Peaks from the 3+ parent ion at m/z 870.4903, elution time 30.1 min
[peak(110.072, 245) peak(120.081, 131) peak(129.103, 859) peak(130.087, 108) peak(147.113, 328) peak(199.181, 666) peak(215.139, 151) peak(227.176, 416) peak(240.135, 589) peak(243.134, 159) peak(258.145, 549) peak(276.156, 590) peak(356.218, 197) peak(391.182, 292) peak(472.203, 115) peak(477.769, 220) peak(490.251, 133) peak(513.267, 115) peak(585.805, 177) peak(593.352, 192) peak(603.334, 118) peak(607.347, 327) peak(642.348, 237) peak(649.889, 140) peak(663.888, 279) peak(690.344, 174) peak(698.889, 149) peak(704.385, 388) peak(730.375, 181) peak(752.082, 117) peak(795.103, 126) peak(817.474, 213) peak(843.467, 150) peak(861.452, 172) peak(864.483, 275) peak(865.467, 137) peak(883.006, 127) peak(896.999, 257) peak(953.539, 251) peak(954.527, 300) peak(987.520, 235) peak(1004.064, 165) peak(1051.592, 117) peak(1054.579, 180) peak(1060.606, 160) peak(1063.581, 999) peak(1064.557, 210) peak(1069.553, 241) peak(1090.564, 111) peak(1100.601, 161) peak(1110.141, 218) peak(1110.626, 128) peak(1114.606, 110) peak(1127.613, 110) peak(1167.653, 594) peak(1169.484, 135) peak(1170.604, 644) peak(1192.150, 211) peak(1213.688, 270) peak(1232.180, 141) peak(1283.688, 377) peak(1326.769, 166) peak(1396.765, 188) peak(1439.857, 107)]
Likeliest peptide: LIEKPKFEEVIITDHITLVDEK
Probability: 0.99
Close rivals: n/a
Molecular formula: C120H197N27O37
Mass error: +4.9 ppm
Intensity explained: 82%
Bonds covered: 15 of 21
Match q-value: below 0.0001
Source protein: CBS domain Related protein (MMP0420, Q6M051)
Species: Methanococcus maripaludis
Neutral mass: 2608.449 Da
Residues the ladder does not order: P5-V10
Marked peaks: y1 at 147.113; y2 at 276.156; y3 at 391.182; y4 at 490.251; y5 at 603.334; y6 at 704.385; y7 at 817.474; y8 at 954.527; y8++ at 477.769; y9 at 1069.553; y10 at 1170.604; y10++ at 585.805; y11 at 1283.688; y11++ at 642.348; y12 at 1396.765; y12++ at 698.889; y18++ at 1063.581; y19++ at 1127.613; y19+++ at 752.082; y20++ at 1192.150; y20+++ at 795.103; b2 at 227.176; b3 at 356.218; b10 at 1213.688; b10++ at 607.347; b11 at 1326.769; b11++ at 663.888; b12 at 1439.857; b15++ at 896.999; b16++ at 953.539; b17++ at 1004.064; b18++ at 1060.606; b19++ at 1110.141; b20++ at 1167.653; b21++ at 1232.180; y1-H2O at 129.103; y1-NH3 at 130.087; y2-H2O at 258.145; y18-H2O++ at 1054.579; b18-H2O++ at 1051.592; a2 at 199.181; parent-H2O+++ at 864.483; IT internal at 215.139; IE internal at 243.134; PKFEEV internal at 730.375; immonium H at 110.072; immonium F at 120.081

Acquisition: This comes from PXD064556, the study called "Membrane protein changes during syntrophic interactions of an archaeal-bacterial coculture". The study's record names Nitratidesulfovibrio vulgaris str. Hildenborough and Methanococcus maripaludis S2. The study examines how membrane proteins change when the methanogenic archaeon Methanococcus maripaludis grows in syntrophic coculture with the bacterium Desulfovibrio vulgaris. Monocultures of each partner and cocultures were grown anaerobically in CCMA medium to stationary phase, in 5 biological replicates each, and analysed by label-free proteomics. Sample conditions: treatment: monoculture; material: whole cells; medium: CCMA medium, anaerobic, 37 °C; time: stationary phase. Proteins were proteolysed with trypsin. Instrument: Orbitrap Exploris 480, HCD.